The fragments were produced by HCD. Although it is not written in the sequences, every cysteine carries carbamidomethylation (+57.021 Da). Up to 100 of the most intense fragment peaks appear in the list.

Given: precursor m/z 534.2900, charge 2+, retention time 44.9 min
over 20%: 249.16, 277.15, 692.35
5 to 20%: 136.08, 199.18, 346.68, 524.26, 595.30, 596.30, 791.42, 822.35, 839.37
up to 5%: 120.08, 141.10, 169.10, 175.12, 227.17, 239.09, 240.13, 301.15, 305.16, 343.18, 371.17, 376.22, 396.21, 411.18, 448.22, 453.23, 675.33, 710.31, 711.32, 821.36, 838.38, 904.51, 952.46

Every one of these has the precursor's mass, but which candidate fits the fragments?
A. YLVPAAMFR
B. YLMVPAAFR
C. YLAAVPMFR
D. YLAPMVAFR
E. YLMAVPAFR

YLVPAAMFR, choice A.

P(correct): 0.99
Marked peaks: 120.08 imm F, 136.08 imm Y, 141.10 internal PA-CO, 169.10 internal PA, 175.12 y1, 240.13 internal PAA, 249.16 a2, 277.15 b2, 305.16 y2-NH3, 346.68 y6^2+, 371.17 internal PAAM, 376.22 b3, 396.21 y7^2+, 453.23 y3, 524.26 y4, 595.30 y5, 675.33 y6-NH3, 692.35 y6, 791.42 y7, 904.51 y8